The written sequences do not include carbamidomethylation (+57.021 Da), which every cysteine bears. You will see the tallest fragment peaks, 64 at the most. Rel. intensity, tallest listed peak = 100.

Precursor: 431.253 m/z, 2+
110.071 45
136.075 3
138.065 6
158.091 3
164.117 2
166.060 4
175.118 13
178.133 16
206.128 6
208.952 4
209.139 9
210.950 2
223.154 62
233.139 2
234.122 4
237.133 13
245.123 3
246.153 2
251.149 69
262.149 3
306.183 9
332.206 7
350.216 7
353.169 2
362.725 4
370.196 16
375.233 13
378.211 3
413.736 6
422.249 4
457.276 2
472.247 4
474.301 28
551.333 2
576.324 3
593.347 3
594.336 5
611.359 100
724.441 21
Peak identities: 175.118 y1 +R, 262.149 y2 +S, 375.233 y3 +L, 474.301 y4 +V, 611.359 y5 +H, 306.183 y5^2, 724.441 y6 +L, 362.725 y6^2, 251.149 b2 +HL, 158.091 y1-NH3, 245.123 y2-NH3, 457.276 y4-NH3, 593.347 y5-H2O, 594.336 y5-NH3, 233.139 b2-H2O, 370.196 b3-H2O, 223.154 a2, 422.249 p-H2O^2, 209.139 int. HV-CO, 237.133 int. HV, 350.216 int. LHV, 110.071 imm H
Candidate: HLHVLSR [0.99]
Mods: none
Elemental formula: C38H64N14O9
Explained intensity: 85%
Backbone bonds with an ion: 6 of 6
Source protein: Ras association domain-containing protein 1 (RASSF1, Q9NS23)
Organism: Homo sapiens
Residues the ladder does not order: none

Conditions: Sample species: Homo sapiens. Enzymatic digestion was performed using trypsin. Precursor fragmentation: HCD.